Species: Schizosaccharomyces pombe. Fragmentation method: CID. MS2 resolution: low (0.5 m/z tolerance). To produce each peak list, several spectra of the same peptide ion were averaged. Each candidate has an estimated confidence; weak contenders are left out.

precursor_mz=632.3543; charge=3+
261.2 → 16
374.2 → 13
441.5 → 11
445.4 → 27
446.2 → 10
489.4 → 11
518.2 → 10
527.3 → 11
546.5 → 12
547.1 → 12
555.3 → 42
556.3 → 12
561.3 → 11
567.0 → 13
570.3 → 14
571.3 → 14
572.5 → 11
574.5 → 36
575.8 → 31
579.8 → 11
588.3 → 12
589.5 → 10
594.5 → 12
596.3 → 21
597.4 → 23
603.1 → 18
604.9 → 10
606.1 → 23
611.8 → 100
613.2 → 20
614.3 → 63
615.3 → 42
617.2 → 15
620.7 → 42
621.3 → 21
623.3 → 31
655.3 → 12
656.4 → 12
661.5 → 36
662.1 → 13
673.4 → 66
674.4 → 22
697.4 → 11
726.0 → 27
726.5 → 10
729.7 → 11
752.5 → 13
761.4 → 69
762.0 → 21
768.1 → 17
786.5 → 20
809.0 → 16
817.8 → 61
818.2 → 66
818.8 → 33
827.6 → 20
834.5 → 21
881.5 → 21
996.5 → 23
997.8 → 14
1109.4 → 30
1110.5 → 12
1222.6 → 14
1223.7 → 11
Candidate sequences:
#1 LQTPQEALDLIVEAINK, probability 99%
Monoisotopic mass: 1894.0411 Da; Species: Schizosaccharomyces pombe; Order not fixed by the main ion series: L1-Q2, T3-E6, A7-L8, N16-K17
Fragment ions: {"y2": 261.2, "y3": 374.2, "y4": 445.4, "y5": 574.5, "y6": 673.4, "y7": 786.5, "y15(2+)": 827.6, "b6": 697.4, "b8": 881.5, "b9": 996.5, "b10": 1109.4, "b10(2+)": 555.3, "b11": 1222.6, "b11(2+)": 611.8, "b12(2+)": 661.5, "b13(2+)": 726.0, "b14(2+)": 761.4, "b15(2+)": 818.2, "b10-H2O(2+)": 546.5, "b14-H2O(2+)": 752.5, "b15-H2O(2+)": 809.0, "b8(2+) or y8-H2O(2+)": 441.5, "y6-H2O or y12-H2O(2+)": 655.3, "y4 iso1": 446.2, "y6 iso1": 674.4, "b10 iso1": 1110.5, "b11 iso1": 1223.7}